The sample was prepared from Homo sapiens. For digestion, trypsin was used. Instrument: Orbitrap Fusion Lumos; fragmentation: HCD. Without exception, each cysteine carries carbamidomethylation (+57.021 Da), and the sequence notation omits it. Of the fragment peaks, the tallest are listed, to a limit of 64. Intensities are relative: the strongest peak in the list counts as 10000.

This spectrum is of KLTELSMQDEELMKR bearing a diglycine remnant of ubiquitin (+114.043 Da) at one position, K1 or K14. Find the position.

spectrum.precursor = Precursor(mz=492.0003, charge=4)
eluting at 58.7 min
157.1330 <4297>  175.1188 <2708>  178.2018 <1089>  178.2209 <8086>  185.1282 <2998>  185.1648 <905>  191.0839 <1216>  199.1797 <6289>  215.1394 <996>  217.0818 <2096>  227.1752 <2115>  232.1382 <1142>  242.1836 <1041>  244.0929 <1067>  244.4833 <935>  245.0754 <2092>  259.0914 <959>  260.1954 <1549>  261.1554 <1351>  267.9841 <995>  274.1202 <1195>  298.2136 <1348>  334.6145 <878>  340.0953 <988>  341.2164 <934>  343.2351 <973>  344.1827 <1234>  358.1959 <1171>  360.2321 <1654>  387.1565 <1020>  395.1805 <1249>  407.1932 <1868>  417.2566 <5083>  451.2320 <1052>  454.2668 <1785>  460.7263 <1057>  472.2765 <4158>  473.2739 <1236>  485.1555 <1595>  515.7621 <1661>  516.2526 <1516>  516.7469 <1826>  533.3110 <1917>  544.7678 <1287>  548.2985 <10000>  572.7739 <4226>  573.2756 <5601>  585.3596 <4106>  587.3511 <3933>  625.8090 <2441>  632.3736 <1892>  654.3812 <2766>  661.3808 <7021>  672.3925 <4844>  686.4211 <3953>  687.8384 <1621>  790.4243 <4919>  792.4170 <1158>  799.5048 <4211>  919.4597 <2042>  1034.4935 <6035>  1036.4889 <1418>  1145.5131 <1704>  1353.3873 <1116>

It is K14, and not K1, that fits y3 at 548.2985, y4 at 661.3808 and y7 at 1034.4935. The peptide is KLTELSMQDEELMK(+114.04)R; the site is K14.

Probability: 0.99
Peak labels:
175.1188  y1 +R
417.2566  y2 +K(+114.04)
548.2985  y3 +M
661.3808  y4 +L
790.4243  y5 +E
919.4597  y6 +E
1034.4935  y7 +D
242.1836  b2 +KL
343.2351  b3 +T
472.2765  b4 +E
585.3596  b5 +L
672.3925  b6 +S
451.2320  y6-H2O++
572.7739  y8-H2O++
454.2668  b4-H2O
654.3812  b6-H2O
215.1394  int LT
217.0818  int DE-CO
244.0929  int QD
245.0754  int DE
259.0914  int EE
344.1827  int LTE
573.2756  y8-H2O++ isotope